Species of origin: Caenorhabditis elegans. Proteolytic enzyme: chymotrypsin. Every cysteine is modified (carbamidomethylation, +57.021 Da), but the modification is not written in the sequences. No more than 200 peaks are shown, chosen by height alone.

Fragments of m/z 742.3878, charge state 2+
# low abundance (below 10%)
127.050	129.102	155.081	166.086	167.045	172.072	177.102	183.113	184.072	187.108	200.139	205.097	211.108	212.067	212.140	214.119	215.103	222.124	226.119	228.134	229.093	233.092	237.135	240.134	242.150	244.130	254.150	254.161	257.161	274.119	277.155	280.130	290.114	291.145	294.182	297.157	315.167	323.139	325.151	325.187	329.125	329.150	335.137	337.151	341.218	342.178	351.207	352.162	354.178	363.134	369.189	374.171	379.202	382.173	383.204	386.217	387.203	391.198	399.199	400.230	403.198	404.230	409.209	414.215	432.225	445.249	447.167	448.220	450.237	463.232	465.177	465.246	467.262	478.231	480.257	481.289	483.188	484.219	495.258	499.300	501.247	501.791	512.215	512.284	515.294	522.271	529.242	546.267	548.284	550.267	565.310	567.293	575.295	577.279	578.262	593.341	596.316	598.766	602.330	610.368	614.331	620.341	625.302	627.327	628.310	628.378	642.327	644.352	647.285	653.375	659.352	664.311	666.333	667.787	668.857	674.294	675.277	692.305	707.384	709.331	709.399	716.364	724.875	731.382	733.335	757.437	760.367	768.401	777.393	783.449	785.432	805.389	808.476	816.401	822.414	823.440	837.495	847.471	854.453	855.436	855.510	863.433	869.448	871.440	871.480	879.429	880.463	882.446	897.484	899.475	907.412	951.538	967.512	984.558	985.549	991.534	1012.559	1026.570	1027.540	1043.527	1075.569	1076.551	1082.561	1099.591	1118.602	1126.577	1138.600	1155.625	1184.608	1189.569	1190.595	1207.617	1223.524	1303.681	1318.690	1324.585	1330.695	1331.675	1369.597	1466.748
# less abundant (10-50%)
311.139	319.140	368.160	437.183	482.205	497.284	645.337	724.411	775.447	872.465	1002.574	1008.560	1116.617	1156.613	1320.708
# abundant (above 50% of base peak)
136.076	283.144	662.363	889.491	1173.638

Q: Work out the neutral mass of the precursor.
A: In daltons, 1482.761, from (m/z − 1.00728) × 2.

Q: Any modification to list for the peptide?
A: Negative.

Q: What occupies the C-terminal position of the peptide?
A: Phenylalanine [F].

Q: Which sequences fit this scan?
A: YFGNINLPRDKF
Assignment confidence: almost certain

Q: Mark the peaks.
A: y(1) (166.086), y(2) (294.182), y(3) (409.209), y(4) (565.310), y(5) (662.363), y(6) (775.447), y(7) (889.491), y(7)^2 (445.249), y(8) (1002.574), y(8)^2 (501.791), y(9) (1116.617), y(10) (1173.638), y(11) (1320.708), b(2) (311.139), b(3) (368.160), b(4) (482.205), b(6) (709.331), b(7) (822.414), b(9) (1075.569), b(10) (1190.595), b(11) (1318.690), y(2)-NH3 (277.155), y(3)-H2O (391.198), y(4)-NH3 (548.284), y(5)-H2O (644.352), y(5)-NH3 (645.337), y(6)-H2O (757.437), y(7)-H2O (871.480), y(7)-NH3 (872.465), y(8)-H2O (984.558), y(8)-NH3 (985.549), y(9)-NH3 (1099.591), y(10)-H2O (1155.625), y(10)-NH3 (1156.613), y(11)-NH3 (1303.681), b(4)-NH3 (465.177), b(5)-H2O (577.279), b(5)-NH3 (578.262), b(6)-NH3 (692.305), b(7)-NH3 (805.389), a(2) (283.144), GN internal (172.072), FG-CO internal (177.102), NI-CO internal (200.139), FG internal (205.097), NI internal (228.134), DK internal (244.130), PR internal (254.161), FGN internal (319.140), NLP internal (325.187), INL internal (341.218), NIN internal (342.178), PRD internal (369.189), GNIN internal (399.199), RDK internal (400.230), FGNI internal (432.225), NLPR internal (481.289), PRDK internal (497.284), Imm-Y (136.076)